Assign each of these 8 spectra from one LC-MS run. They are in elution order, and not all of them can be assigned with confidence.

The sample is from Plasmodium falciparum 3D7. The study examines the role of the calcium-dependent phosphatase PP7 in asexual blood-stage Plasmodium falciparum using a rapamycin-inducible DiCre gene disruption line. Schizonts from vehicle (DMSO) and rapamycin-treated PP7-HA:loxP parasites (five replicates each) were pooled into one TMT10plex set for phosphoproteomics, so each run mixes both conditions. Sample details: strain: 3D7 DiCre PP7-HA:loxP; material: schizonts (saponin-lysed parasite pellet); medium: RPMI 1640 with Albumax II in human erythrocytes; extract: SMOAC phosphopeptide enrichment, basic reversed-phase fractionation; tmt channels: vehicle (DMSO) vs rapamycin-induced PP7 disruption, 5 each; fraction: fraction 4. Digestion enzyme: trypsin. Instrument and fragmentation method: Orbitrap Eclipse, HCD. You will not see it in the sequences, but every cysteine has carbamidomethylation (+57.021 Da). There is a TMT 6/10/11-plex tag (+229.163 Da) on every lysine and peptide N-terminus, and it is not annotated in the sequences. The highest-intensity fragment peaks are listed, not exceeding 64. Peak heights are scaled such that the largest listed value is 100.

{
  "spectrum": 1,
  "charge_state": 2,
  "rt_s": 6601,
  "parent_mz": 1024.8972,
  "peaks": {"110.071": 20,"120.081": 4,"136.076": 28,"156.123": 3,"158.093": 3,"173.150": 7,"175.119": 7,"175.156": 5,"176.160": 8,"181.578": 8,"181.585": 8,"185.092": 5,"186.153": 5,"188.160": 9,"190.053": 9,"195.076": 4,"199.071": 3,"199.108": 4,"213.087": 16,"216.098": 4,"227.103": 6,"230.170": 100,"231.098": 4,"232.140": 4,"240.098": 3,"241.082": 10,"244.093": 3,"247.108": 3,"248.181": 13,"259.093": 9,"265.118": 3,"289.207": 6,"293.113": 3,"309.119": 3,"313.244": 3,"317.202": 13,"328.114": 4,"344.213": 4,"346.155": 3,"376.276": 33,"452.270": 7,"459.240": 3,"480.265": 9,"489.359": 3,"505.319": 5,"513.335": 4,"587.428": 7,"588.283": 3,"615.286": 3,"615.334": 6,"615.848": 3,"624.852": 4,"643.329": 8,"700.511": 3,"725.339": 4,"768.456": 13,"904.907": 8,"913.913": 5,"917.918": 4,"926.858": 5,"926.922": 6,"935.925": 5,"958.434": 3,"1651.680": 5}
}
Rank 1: SYYMS[Phospho]NTS[Phospho]FSQMGR via the M+1 peak
How sure: 35%
Alternative assignments: SYYMS[Phospho]NT[Phospho]SFSQMGR via the M+1 peak - 20%; SYYMSNT[Phospho]S[Phospho]FSQMGR via the M+1 peak - 10%; something unlisted - 35%
Interpreted peaks (first sequence): 120.08 = imm(F) | 136.08 = imm(Y) | 158.09 = y1-NH3 | 175.12 = y1 | 230.17 = tag ion | 232.14 = y2 | 289.21 = a1 | 317.20 = b1 | 346.16 = y3-NH3 | 452.27 = a2 | 480.27 = b2 | 615.33 = a3 | 643.33 = b3 | 725.34 = y6

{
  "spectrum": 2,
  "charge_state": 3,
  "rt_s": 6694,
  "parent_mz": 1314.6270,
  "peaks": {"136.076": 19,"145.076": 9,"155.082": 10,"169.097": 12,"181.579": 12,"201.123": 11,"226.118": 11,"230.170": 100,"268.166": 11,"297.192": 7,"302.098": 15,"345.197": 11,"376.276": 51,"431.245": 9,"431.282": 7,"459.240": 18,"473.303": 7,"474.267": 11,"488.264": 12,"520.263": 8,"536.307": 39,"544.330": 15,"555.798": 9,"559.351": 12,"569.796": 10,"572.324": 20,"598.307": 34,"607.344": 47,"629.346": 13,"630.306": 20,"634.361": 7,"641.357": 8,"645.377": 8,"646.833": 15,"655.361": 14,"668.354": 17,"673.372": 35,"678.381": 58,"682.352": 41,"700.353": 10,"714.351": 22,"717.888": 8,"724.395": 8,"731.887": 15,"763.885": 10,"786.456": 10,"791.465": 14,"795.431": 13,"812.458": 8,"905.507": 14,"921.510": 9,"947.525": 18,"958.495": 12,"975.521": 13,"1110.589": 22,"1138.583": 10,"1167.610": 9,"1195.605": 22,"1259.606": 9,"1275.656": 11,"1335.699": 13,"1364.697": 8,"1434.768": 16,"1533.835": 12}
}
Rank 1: SRNAM[Oxidation]AYYGPAVVTAN[Deamidated]GELDIEAST[Phospho]ENIAACK
How sure: 85%
Alternative assignments: something unlisted - 15%
Interpreted peaks: 136.08 = imm(Y) | 226.12 = internal-GPA | 230.17 = tag ion | 268.17 = internal-PAV | 302.10 = internal-N[Deamidated]GE | 376.28 = y1 | 473.30 = b2 | 520.26 = b7 2+ | 536.31 = y2 | 559.35 = a3 | 607.34 = y3 | 630.31 = b9 2+ | 641.36 = b4-NH3 | 678.38 = y4 | 714.35 = b11 2+ | 763.89 = b12 2+ | 791.47 = y5 | 812.46 = b6-CH4SO | 905.51 = y6 | 975.52 = b7-CH4SO | 1138.58 = b8-CH4SO | 1195.61 = b9-CH4SO | 1259.61 = b9 | 1275.66 = y10-H3PO4

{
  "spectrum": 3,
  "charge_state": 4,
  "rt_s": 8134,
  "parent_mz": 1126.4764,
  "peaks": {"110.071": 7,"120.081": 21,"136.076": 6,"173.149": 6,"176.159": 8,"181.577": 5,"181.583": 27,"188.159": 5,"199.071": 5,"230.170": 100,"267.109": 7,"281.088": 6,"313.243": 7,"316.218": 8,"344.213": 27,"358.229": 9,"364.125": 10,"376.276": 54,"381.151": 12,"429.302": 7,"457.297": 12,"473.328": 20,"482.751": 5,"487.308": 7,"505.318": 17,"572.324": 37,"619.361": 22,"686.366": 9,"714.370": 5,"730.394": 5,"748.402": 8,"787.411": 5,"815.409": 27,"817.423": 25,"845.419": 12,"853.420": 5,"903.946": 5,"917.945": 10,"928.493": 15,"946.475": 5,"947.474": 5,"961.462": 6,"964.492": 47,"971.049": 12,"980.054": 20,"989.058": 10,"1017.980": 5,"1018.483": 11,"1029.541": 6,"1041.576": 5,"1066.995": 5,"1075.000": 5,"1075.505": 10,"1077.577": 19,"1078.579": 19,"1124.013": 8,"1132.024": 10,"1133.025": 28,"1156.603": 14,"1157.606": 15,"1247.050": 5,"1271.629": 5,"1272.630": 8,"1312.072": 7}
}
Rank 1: NIDNELIDDRYNESNNNCS[Phospho]ETS[Phospho]NNLLFS[Phospho]ENEK
How sure: 40%
Alternative assignments: NIDNELIDDRYNESNNNCSET[Phospho]S[Phospho]NNLLFS[Phospho]ENEK - 30%; NIDNELIDDRYNESNNNCS[Phospho]ET[Phospho]SNNLLFS[Phospho]ENEK - 25%
Interpreted peaks (first sequence): 120.08 = imm(F) | 136.08 = imm(Y) | 230.17 = tag ion | 316.22 = a1 | 344.21 = b1 | 376.28 = y1 | 429.30 = a2 | 457.30 = b2 | 482.75 = y6-H3PO4 2+ | 487.31 = y2-H2O | 505.32 = y2 | 572.32 = b3 | 619.36 = y3 | 686.37 = b4 | 714.37 = b10 2+ | 730.39 = y4-H2O | 748.40 = y4 | 787.41 = a5 | 815.41 = b5 | 817.42 = y5-H3PO4 | 928.49 = b6 | 964.49 = y6-H3PO4 | 1017.98 = b15 2+ | 1018.48 = b15 2+ 13C | 1041.58 = b7 | 1075.00 = b16 2+ | 1075.51 = b16 2+ 13C | 1077.58 = y7-H3PO4 | 1078.58 = y7-H3PO4 13C | 1132.02 = b17 2+ | 1156.60 = b8 | 1157.61 = b8 13C | 1271.63 = b9

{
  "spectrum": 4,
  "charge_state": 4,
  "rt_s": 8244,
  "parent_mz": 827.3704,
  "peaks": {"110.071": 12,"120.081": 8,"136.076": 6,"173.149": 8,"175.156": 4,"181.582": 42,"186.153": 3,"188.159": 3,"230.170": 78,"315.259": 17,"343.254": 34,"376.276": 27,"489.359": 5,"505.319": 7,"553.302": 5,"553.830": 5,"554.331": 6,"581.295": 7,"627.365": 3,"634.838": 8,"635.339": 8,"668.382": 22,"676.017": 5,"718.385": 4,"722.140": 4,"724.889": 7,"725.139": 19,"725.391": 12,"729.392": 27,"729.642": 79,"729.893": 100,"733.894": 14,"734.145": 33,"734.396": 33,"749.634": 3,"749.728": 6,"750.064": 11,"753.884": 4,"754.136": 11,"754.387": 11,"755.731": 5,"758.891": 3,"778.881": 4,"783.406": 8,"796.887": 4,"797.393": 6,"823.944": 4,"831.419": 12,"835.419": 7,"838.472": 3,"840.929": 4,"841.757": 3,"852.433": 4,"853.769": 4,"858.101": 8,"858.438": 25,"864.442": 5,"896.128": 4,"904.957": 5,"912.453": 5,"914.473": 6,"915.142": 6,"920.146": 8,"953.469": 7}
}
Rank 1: no reliable match

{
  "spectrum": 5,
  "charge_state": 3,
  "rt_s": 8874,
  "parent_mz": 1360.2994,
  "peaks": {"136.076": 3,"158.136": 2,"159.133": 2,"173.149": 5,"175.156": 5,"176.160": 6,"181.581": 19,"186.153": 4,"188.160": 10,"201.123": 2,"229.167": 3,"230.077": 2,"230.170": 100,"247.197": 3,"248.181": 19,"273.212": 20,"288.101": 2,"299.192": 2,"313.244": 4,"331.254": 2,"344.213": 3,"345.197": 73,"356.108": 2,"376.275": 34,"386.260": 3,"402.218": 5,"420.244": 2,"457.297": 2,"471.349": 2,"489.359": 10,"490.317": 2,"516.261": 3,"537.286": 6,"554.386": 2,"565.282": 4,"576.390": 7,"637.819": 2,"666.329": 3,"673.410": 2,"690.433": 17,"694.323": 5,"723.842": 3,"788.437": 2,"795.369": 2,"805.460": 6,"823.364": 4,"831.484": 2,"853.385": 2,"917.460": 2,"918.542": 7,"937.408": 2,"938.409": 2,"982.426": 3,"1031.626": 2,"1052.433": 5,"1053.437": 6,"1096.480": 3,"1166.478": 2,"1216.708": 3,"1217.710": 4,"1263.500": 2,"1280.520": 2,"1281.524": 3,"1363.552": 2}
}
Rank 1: N[Deamidated]GY[Phospho]EENDNNT[Phospho]LKYNSIEEDANILDNSLK via the M+1 peak
How sure: 80%
Alternative assignments: something unlisted - 20%
Interpreted peaks: 136.08 = imm(Y) | 230.17 = tag ion | 345.20 = b1 | 376.28 = y1 | 402.22 = b2 | 471.35 = y2-H2O | 489.36 = y2 | 576.39 = y3 | 673.41 = y4-NH3 | 690.43 = y4 | 788.44 = y5-NH3 | 805.46 = y5 | 918.54 = y6 | 1031.63 = y7 | 1216.71 = y9 | 1217.71 = y9 13C

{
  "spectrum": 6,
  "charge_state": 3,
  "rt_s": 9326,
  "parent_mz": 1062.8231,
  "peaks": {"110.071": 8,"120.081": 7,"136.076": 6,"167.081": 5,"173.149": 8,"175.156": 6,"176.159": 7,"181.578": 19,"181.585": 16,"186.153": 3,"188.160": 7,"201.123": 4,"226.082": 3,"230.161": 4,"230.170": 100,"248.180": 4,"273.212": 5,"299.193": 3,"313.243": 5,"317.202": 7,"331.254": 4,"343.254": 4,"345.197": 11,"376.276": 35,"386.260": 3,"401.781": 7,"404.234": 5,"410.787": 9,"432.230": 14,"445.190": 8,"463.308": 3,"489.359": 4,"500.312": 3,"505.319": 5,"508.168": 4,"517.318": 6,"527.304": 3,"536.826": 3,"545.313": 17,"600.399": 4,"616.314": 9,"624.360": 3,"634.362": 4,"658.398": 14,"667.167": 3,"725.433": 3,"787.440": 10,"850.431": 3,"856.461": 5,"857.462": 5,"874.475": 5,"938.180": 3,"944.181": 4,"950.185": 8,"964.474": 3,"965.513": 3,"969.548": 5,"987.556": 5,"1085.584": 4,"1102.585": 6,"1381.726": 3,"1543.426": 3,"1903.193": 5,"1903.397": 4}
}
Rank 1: DSLLESIDM[Oxidation]S[Phospho]VLDS[Phospho]NFDS[Phospho]KK
How sure: 45%
Alternative assignments: DSILESIDM[Oxidation]S[Phospho]VLDS[Phospho]NFDS[Phospho]KK - 45%
Interpreted peaks (first sequence): 120.08 = imm(F) | 230.17 = tag ion | 317.20 = a1 | 345.20 = b1 | 376.28 = y1 | 401.78 = y3-H3PO4 2+ | 404.23 = a2 | 432.23 = b2 | 445.19 = internal-ESID | 517.32 = a3 | 527.30 = b3-H2O | 545.31 = b3 | 658.40 = b4 | 787.44 = b5 | 856.46 = b6-H2O | 857.46 = b6-H2O 13C | 874.48 = b6 | 969.55 = b7-H2O | 987.56 = b7 | 1102.59 = b8

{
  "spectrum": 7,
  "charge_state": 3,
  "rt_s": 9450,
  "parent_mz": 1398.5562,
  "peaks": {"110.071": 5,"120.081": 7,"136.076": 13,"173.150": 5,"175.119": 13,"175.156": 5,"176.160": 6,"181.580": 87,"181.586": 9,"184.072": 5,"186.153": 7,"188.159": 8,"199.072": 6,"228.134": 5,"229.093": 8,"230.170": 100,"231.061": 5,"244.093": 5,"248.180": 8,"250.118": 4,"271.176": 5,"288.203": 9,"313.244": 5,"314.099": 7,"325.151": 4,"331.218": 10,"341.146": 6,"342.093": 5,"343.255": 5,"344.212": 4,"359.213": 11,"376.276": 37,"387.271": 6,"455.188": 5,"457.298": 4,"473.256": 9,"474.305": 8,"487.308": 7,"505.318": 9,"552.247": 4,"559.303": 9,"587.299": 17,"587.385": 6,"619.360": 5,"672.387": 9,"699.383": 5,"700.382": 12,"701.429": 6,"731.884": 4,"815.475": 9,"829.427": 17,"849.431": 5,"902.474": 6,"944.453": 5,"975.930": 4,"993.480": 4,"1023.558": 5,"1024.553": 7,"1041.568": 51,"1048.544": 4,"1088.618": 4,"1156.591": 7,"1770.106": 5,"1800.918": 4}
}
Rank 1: ENNLEDS[Phospho]NNDDS[Phospho]S[Phospho]ALNYTDDENVDPENNLSVIR
How sure: 20%
Alternative assignments: ENNLEDS[Phospho]NNDDS[Phospho]SALNYT[Phospho]DDENVDPENNLSVIR - 15%; ENNLEDS[Phospho]NNDDSS[Phospho]ALNYT[Phospho]DDENVDPENNLSVIR - 15%; ENNLEDS[Phospho]NNDDS[Phospho]SALNY[Phospho]TDDENVDPENNLSVIR - 10%; something unlisted - 40%
Interpreted peaks (first sequence): 136.08 = imm(Y) | 175.12 = y1 | 230.17 = tag ion | 271.18 = y2-NH3 | 288.20 = y2 | 331.22 = a1 | 341.15 = internal-PEN | 359.21 = b1 | 387.27 = y3 | 455.19 = internal-PENN | 473.26 = b2 | 474.31 = y4 | 559.30 = a3 | 587.30 = b3 | 587.39 = y5 | 672.39 = a4 | 700.38 = b4 | 701.43 = y6 | 815.48 = y7 | 829.43 = b5 | 944.45 = b6 | 1023.56 = y9-H2O | 1024.55 = y9-H2O 13C | 1041.57 = y9 | 1156.59 = y10

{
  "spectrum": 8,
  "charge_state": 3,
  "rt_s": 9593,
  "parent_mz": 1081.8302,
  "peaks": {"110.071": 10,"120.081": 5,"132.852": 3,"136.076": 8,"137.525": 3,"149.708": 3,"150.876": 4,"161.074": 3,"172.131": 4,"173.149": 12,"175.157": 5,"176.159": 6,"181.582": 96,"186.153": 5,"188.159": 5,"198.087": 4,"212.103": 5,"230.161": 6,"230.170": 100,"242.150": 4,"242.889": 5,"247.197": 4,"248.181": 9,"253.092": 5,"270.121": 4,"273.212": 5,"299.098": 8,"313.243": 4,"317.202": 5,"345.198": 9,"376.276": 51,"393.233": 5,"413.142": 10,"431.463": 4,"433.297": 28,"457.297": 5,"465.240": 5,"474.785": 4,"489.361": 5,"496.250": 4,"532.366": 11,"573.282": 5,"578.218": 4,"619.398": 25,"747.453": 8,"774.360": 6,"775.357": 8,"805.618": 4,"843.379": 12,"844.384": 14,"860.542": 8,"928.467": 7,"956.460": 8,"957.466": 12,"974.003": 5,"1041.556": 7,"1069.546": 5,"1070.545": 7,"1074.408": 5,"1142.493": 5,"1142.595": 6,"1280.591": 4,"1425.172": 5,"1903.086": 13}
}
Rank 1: DNNSNS[Phospho]IIANS[Phospho]QINS[Phospho]NDILQSVGK
How sure: 95%
Alternative assignments: nothing close
Interpreted peaks: 230.17 = tag ion | 317.20 = a1 | 345.20 = b1 | 376.28 = y1 | 433.30 = y2 | 532.37 = y3 | 573.28 = b3 | 619.40 = y4 | 747.45 = y5 | 774.36 = b5 | 843.38 = b6-H3PO4 | 860.54 = y6 | 956.46 = b7-H3PO4 | 1069.55 = b8-H3PO4